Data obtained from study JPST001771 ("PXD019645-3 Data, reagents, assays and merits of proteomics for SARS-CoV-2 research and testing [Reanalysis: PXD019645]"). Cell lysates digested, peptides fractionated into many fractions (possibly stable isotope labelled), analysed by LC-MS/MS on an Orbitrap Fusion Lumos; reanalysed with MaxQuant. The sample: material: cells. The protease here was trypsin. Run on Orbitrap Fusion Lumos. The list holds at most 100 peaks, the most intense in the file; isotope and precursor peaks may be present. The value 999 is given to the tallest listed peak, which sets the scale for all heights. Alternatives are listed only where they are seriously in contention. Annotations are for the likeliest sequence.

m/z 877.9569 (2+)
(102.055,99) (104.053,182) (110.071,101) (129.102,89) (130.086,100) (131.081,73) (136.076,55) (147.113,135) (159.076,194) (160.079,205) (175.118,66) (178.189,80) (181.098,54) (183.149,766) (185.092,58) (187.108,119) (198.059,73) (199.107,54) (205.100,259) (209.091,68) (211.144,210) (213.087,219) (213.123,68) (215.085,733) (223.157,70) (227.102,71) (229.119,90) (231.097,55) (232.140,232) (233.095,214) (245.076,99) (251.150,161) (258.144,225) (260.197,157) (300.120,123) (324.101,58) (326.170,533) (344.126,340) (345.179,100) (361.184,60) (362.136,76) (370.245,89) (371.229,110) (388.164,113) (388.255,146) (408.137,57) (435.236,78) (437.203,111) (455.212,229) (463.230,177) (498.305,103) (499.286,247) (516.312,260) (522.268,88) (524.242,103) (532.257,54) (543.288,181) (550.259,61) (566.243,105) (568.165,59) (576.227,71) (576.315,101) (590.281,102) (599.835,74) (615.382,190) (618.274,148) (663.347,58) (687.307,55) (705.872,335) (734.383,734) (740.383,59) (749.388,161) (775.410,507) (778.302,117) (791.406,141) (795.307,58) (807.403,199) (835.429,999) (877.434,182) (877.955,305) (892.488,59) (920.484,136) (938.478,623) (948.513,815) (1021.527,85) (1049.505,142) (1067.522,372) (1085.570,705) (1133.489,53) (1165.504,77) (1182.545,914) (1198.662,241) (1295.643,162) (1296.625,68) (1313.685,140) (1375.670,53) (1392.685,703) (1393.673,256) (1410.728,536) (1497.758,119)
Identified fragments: 102.06 (imm. E); 110.07 (imm. H); 131.08 (a(2)); 136.08 (imm. Y); 159.08 (b(2)); 175.12 (y(1)); 232.14 (y(2)); 258.14 (b(3)); 300.12 (internal-SPD); 326.17 (internal-PDL); 345.18 (b(4)); 361.18 (y(3)); 463.23 (internal-PDLH); 524.24 (y(4)); 543.29 (y(9)++); 576.32 (internal-PDLHI); 599.84 (y(10)++); 705.87 (y(12)++); 734.38 (y(6)); 740.38 (y(13)-H2O++); 749.39 (y(13)++); 807.40 (b(8)); 835.43 (y(7)); 877.96 (precursor++); 892.49 (a(9)); 920.48 (b(9)); 948.51 (y(8)); 1021.53 (b(10)); 1085.57 (y(9)); 1198.66 (y(10)); 1313.69 (y(11)); 1410.73 (y(12)); 1497.76 (y(13))
Matches:
1. SAVSPDLHITPIYEGR | near certain, 99%
Theoretical neutral mass: 1753.8999 Da; Matched intensity: 41%; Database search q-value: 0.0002; Precursor neutral mass: 1753.899 Da; Residues whose order the peaks leave open: S1-A2, P11-I12